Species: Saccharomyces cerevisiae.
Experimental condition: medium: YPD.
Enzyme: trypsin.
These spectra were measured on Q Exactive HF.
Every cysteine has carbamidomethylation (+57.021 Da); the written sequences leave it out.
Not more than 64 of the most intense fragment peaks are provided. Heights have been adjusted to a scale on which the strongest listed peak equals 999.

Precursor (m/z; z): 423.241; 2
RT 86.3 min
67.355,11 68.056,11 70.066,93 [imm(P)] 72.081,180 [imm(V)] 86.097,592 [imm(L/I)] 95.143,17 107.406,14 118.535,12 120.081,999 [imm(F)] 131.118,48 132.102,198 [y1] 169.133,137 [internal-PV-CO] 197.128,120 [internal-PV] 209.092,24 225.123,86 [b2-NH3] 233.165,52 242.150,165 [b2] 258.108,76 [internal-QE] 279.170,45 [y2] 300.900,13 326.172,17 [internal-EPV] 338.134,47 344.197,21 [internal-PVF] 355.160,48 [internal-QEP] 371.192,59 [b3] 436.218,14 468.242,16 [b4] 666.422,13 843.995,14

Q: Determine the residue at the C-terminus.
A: L/I = leucine or isoleucine.

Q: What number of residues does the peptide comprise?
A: Residue count: 7.

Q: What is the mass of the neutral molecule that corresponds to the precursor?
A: (m/z − 1.00728) × 2 = 844.467 Da.

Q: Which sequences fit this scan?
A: {"IQEPVFL": "98%"}

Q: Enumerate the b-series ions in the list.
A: b2, b3 and b4.

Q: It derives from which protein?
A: Elongation factor 2 (EFT1, P32324), residues 724 to 730.